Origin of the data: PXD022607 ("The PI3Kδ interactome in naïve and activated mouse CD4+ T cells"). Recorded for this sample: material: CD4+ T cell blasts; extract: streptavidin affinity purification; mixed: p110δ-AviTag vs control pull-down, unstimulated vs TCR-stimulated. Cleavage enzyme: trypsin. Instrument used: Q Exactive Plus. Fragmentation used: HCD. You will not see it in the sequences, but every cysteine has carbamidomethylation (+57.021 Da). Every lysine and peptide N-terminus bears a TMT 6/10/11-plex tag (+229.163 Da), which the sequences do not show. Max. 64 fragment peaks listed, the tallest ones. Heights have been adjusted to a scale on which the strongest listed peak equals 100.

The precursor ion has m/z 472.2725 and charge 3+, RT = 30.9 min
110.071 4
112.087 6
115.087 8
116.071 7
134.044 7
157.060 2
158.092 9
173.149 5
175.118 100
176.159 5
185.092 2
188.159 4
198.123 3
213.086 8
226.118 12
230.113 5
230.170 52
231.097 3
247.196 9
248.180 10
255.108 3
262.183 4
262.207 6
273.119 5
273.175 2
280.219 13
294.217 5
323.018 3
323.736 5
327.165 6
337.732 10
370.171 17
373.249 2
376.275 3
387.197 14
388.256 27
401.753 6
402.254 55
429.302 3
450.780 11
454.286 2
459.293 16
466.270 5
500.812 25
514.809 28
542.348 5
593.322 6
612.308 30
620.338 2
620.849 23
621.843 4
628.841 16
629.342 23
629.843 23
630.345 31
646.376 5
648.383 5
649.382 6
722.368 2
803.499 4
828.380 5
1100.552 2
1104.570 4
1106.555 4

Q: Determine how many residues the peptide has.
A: 8 residues long.

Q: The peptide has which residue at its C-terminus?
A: R = arginine.

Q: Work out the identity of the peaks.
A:
175.118,y1 +R
387.197,y3 +PD
612.308,y5 +PQ
828.380,y7 +SE
294.217,b1 2+ +K
337.732,b2 2+ +S
803.499,b3 +E
402.254,b3 2+
450.780,b4 2+ +P
514.809,b5 2+ +Q
620.849,b7 2+ +PD
158.092,y1-NH3
273.119,y2-NH3
370.171,y3-NH3
466.270,precursor-H2O 3+
185.092,int PD-CO
198.123,int PQ-CO
213.086,int PD
226.118,int PQ
112.087,immonium R-NH3
230.170,cleaved tag

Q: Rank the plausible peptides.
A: KSEPQPDR
Est. probability: 0.99

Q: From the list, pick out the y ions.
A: y1, y3, y5 and y7.